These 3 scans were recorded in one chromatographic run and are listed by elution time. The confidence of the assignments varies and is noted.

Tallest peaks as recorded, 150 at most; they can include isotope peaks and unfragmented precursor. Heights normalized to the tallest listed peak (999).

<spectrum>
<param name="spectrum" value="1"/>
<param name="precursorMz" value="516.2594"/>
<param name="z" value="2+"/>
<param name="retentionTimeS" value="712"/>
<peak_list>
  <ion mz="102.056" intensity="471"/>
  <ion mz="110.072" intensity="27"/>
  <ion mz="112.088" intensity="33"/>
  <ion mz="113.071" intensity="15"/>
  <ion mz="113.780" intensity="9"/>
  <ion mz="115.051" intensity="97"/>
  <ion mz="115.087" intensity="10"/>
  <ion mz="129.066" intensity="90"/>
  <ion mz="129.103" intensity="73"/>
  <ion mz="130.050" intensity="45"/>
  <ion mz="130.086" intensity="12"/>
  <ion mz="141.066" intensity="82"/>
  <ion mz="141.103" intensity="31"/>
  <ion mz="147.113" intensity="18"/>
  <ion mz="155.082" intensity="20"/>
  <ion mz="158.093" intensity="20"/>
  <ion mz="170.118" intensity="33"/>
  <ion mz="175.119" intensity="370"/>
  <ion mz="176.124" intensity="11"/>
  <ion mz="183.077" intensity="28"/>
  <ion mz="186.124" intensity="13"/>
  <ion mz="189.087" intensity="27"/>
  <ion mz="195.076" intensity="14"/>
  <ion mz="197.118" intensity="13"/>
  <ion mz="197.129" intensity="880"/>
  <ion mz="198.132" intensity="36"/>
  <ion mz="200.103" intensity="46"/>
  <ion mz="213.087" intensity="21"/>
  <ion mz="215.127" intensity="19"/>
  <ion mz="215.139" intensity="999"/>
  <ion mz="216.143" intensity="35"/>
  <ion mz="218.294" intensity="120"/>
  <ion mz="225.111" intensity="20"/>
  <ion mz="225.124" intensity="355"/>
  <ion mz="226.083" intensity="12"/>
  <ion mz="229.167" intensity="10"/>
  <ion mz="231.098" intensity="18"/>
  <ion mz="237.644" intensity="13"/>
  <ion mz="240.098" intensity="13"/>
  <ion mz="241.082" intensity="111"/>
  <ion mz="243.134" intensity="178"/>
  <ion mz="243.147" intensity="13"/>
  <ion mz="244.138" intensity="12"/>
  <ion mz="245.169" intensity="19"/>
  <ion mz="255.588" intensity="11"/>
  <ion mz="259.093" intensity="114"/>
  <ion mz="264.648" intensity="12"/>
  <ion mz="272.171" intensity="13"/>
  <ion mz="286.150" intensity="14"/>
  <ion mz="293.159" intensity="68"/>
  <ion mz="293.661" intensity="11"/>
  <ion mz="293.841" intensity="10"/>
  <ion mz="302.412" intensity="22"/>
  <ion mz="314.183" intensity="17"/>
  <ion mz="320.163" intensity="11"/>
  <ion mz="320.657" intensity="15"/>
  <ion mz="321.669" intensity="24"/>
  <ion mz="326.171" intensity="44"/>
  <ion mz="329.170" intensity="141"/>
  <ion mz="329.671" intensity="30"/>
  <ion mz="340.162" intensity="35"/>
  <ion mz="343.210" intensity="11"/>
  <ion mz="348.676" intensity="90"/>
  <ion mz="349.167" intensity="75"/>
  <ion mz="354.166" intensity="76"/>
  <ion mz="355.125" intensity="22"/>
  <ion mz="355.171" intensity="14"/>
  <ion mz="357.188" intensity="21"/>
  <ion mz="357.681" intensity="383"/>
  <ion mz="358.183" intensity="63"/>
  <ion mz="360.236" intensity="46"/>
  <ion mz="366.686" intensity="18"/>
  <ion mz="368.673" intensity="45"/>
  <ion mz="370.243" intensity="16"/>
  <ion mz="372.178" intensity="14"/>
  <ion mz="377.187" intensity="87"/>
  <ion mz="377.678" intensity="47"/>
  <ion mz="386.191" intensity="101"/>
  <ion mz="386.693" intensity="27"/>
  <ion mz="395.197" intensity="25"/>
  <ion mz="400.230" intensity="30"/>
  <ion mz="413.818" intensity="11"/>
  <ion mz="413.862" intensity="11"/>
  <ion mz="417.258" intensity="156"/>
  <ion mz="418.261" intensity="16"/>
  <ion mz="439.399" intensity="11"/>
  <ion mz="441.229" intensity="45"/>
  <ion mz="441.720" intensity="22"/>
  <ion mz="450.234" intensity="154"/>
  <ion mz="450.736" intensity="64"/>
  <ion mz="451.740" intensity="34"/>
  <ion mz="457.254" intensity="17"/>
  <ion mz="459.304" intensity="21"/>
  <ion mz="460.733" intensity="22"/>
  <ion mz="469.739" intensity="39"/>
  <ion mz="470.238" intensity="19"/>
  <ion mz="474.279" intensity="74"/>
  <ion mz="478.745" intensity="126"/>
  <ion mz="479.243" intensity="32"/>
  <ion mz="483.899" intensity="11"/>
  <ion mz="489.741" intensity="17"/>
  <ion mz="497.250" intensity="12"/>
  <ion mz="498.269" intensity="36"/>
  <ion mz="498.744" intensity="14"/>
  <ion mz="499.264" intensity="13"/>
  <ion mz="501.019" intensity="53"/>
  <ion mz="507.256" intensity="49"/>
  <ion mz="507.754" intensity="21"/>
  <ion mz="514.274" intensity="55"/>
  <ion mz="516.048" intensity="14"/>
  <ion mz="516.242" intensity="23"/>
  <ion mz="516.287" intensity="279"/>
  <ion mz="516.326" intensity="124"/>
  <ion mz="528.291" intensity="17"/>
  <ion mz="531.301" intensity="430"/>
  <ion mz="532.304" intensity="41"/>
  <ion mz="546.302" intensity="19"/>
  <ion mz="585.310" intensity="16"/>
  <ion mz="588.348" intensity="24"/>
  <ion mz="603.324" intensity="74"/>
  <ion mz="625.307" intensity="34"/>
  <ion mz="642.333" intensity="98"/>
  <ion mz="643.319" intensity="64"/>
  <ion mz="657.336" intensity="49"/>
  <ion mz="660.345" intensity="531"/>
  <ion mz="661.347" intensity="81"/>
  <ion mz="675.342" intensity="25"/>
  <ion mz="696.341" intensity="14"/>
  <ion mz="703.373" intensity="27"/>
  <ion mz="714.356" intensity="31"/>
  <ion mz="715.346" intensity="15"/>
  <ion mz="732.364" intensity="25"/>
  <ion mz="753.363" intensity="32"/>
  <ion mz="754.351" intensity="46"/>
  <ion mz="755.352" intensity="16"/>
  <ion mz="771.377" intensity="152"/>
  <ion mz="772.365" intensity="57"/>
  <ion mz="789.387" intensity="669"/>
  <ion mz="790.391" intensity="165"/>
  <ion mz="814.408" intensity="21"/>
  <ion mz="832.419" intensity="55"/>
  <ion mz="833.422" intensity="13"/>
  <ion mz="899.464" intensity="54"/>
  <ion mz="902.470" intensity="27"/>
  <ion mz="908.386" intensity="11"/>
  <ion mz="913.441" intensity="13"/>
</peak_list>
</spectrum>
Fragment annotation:
175.12  y1
417.26  y2
531.30  y3
660.35  y4
789.39  y5
395.20  y5^2
902.47  y6
243.13  b2
372.18  b3
158.09  y1-17
400.23  y2-17
514.27  y3-17
642.33  y4-18
643.32  y4-17
321.67  y4-18^2
771.38  y5-18
772.37  y5-17
386.19  y5-18^2
225.12  b2-18
354.17  b3-18
102.06  a1
215.14  a2
507.26  precursor-18^2
231.10  int EE-28
241.08  int EE-18
259.09  int EE
357.19  int NK(gg)
112.09  imm. R-17
176.12  y1 iso1
216.14  a2 iso1
244.14  b2 iso1
355.17  b3-18 iso1
386.69  y5-18^2 iso1
418.26  y2 iso1
507.75  precursor-18^2 iso1
532.30  y3 iso1
661.35  y4 iso1
790.39  y5 iso1
Peptide candidates: {"ELEENK(gg)R": "95%"}

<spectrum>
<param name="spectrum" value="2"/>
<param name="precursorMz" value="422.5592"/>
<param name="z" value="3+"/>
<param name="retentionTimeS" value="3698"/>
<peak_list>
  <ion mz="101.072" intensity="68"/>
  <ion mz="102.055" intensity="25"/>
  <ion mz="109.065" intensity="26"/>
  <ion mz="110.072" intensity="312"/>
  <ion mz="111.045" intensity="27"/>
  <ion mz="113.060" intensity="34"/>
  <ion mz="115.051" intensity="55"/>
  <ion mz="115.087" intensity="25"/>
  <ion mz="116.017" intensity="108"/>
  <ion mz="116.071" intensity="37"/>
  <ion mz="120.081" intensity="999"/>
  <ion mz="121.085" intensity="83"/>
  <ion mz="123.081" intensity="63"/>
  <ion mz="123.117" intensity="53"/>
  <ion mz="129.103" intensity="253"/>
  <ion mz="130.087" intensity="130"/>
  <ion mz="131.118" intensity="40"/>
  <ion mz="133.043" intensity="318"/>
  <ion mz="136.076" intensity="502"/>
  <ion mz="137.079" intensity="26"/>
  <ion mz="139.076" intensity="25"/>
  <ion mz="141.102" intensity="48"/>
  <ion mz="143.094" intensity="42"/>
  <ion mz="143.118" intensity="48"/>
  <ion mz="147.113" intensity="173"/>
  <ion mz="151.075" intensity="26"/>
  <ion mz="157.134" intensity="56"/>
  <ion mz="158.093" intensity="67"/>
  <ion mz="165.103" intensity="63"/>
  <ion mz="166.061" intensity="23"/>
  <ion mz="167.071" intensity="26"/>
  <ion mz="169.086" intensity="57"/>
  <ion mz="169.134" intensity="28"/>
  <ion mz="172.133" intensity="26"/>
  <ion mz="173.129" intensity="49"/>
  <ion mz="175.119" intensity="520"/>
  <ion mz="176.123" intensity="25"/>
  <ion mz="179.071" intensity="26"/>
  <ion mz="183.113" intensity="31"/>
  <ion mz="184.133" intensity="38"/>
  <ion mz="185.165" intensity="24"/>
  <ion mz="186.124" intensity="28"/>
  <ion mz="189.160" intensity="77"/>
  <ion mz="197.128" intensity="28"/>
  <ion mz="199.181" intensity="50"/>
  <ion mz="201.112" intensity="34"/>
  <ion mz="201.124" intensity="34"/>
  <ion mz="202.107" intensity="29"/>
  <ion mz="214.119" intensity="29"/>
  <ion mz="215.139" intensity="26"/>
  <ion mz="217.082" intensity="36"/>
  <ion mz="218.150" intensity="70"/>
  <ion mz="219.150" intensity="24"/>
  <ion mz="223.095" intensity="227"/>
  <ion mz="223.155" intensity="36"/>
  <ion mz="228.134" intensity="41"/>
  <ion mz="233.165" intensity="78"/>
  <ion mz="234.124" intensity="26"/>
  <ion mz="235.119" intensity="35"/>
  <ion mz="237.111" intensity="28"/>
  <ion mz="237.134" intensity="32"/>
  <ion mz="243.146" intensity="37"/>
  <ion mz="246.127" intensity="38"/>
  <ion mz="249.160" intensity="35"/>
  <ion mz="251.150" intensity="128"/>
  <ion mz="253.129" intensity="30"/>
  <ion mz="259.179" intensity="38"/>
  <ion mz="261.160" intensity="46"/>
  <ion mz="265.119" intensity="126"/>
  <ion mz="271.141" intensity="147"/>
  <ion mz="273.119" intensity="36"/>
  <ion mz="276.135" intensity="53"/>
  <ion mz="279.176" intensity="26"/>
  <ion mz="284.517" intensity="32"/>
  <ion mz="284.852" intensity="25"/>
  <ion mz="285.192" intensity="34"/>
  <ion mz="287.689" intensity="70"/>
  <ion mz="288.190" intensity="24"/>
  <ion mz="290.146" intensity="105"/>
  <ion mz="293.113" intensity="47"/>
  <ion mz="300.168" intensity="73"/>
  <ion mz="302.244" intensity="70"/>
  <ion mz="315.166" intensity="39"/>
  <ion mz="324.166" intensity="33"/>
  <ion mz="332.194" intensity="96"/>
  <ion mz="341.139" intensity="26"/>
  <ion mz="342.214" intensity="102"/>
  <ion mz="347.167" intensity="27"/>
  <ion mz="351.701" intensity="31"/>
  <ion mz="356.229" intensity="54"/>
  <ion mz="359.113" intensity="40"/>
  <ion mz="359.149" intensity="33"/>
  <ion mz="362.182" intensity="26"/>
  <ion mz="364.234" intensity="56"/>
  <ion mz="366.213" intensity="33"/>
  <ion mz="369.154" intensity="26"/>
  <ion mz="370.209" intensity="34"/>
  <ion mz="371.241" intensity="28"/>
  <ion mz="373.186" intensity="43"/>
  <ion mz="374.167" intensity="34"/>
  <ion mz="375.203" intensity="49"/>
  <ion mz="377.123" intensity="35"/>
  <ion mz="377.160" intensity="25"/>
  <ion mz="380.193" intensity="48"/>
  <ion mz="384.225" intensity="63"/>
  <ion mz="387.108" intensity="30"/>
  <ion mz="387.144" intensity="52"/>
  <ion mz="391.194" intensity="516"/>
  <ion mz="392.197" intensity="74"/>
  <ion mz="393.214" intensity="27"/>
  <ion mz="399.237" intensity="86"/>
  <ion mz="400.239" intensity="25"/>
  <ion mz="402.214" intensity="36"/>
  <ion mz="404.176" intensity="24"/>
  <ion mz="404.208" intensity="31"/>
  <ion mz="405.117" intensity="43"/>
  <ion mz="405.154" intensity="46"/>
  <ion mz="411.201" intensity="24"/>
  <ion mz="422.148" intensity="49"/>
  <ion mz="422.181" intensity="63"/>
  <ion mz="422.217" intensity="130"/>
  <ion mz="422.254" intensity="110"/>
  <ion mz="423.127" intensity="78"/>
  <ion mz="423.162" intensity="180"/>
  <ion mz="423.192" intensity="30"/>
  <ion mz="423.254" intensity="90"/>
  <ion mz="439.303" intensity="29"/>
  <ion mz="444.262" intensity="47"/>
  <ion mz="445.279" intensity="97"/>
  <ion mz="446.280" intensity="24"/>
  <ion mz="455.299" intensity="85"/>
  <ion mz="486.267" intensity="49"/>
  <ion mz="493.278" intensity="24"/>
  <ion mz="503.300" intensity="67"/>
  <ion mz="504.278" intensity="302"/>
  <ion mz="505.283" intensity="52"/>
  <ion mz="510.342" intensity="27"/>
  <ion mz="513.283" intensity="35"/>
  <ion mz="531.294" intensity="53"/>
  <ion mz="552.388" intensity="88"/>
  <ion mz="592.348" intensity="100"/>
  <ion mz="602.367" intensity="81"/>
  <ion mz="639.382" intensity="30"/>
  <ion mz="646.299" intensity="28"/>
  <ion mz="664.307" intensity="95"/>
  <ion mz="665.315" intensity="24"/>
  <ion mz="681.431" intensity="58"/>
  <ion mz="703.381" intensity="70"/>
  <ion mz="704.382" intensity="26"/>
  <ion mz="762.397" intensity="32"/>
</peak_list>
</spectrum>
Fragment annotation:
175.12  y1
290.15  y2
391.19  y3
504.28  y4
664.31  y5
342.21  b2
455.30  b3
602.37  b4
762.40  b5
158.09  y1-17
273.12  y2-17
373.19  y3-18
374.17  y3-17
486.27  y4-18
646.30  y5-18
219.15  b3-18^2
503.30  int K(gg)LF
120.08  imm. F
133.04  imm. C(cam)
121.09  imm. F iso1
176.12  y1 iso1
392.20  y3 iso1
505.28  y4 iso1
665.32  y5 iso1
Peptide candidates: {"VK(gg)LFC(cam)LTDR": "90%"}

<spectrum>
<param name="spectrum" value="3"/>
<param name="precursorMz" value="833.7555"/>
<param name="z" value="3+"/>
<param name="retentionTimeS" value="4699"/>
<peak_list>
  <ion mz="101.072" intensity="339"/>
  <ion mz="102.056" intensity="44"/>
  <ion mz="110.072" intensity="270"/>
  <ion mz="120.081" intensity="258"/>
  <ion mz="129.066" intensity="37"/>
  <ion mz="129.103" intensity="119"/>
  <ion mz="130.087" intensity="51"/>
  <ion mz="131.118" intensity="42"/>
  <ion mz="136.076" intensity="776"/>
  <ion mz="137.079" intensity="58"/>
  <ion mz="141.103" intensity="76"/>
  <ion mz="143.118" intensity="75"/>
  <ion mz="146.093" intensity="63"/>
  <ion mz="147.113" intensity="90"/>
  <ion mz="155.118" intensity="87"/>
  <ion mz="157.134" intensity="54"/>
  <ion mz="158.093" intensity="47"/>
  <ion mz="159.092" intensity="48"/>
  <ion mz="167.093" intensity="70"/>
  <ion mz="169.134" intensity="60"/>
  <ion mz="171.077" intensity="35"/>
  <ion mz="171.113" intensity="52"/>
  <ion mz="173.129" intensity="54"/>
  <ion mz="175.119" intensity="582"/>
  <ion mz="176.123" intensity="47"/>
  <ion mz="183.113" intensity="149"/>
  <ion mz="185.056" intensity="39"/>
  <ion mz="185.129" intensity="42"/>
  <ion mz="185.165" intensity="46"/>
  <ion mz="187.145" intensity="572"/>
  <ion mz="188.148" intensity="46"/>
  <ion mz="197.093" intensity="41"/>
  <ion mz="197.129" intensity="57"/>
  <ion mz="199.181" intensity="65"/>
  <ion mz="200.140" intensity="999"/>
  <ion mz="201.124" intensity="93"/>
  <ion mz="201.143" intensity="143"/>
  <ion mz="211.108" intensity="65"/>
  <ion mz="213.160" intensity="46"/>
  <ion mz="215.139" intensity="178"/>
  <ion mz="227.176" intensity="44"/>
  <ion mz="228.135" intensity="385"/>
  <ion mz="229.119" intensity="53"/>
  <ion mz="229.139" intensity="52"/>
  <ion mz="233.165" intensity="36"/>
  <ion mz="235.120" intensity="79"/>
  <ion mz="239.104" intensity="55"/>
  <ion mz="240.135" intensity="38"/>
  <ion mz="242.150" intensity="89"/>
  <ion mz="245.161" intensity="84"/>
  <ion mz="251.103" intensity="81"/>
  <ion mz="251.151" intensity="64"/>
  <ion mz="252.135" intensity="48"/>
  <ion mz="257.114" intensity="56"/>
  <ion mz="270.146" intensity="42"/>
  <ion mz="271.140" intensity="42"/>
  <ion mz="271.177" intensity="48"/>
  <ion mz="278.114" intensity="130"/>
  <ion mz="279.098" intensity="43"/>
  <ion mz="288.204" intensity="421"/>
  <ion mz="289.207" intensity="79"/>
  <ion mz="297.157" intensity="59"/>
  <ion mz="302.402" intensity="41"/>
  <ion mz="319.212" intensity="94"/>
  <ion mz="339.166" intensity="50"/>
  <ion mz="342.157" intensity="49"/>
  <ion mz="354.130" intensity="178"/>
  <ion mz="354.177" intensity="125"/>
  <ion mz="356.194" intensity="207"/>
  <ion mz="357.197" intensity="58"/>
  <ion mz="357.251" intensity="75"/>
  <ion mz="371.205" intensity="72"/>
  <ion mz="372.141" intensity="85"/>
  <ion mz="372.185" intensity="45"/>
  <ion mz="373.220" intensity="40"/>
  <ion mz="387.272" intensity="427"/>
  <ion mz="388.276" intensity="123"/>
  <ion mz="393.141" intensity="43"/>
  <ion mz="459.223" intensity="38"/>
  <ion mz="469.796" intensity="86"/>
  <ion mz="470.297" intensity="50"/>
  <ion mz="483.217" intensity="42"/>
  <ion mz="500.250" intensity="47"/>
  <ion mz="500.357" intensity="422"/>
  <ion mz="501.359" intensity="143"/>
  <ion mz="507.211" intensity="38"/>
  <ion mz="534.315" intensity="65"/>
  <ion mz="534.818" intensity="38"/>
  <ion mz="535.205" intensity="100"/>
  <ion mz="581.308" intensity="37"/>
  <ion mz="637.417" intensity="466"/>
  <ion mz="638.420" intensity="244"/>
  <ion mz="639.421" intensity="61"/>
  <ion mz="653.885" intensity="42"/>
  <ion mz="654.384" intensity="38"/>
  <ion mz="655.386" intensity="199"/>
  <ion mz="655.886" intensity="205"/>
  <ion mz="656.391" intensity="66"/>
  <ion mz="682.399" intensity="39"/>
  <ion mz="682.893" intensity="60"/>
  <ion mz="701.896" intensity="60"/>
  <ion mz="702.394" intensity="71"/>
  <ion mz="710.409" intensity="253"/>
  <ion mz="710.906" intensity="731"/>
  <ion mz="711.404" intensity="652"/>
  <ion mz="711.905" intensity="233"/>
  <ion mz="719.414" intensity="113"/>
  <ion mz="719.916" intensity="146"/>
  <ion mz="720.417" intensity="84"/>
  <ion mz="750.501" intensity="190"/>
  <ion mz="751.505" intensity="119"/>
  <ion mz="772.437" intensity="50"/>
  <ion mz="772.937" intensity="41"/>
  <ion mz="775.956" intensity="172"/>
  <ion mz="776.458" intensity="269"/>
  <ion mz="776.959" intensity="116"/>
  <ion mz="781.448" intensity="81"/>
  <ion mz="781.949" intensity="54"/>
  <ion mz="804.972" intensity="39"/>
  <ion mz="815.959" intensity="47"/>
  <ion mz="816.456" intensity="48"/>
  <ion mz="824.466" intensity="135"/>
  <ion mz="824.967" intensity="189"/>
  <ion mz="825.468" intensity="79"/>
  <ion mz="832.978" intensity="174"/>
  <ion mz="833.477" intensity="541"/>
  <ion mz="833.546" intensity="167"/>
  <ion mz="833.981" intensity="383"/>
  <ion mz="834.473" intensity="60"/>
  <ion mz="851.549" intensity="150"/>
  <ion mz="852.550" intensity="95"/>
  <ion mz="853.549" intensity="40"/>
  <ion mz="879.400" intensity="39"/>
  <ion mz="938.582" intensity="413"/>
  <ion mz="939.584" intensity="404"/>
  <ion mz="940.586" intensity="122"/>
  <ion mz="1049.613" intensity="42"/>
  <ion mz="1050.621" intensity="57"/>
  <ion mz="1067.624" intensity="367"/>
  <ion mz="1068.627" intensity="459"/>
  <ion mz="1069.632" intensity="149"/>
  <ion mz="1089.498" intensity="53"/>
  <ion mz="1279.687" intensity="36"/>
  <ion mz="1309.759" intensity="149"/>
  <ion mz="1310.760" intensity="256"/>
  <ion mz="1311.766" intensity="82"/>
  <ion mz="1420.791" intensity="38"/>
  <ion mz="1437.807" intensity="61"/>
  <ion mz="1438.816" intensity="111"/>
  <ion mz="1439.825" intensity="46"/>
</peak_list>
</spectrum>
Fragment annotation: nothing assigned
Peptide candidates: unassigned

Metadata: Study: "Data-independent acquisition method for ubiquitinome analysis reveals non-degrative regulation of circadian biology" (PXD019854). Sample: Homo sapiens. The sample: strain: U2OS; material: cells; treatment: MG132 (proteasome inhibitor); dose: 10 µM; time: 4 h; medium: DMEM with 10% fetal bovine serum; extract: diGly (K-ε-GG) antibody enrichment; fraction: pool P2. Protease: trypsin. Instrument: Q Exactive (fragmentation by HCD).